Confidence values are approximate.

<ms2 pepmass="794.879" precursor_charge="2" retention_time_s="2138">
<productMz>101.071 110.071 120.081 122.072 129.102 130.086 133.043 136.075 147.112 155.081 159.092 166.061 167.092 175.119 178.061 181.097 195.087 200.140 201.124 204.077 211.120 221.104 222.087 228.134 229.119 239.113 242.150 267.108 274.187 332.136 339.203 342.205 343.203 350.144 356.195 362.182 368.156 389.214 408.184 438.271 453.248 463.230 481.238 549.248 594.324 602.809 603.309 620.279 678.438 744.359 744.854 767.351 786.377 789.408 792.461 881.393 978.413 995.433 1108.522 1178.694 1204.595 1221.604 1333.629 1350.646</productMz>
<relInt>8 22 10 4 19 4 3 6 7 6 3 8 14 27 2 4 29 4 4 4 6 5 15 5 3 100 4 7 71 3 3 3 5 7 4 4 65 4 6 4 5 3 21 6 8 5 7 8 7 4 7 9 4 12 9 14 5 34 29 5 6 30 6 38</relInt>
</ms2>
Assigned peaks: 175.119 y(1) +R | 274.187 y(2) +V | 389.214 y(3) +D | 549.248 y(4) +C[Carbamidomethyl] | 620.279 y(5) +A | 767.351 y(6) +F | 881.393 y(7) +N | 995.433 y(8) +N | 1108.522 y(9) +L | 1221.604 y(10) +L | 1350.646 y(11) +E | 744.359 y(12)++ +H | 239.113 b(2) +TH | 368.156 b(3) +E | 481.238 b(4) +L | 594.324 b(5) +L | 978.413 y(8)-NH3 | 1333.629 y(11)-NH3 | 221.104 b(2)-H2O | 350.144 b(3)-H2O | 463.230 b(4)-H2O | 211.120 a(2) | 453.248 a(4) | 200.140 int. LN-CO | 228.134 int. LN | 267.108 int. HE | 110.071 H immonium | 120.081 F immonium | 133.043 C(cam) immonium
Peptide: THELLNNFAC[Carbamidomethyl]DVR
Probability: 99%
Next best: none
Chemical formula: C67H105N21O22S; Intensity explained: 70%; Backbone bonds with an ion: 12 of 12; Organism: Homo sapiens; Order not shown by the fragments: none

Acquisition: Biological source: Homo sapiens. The fragments were produced by HCD.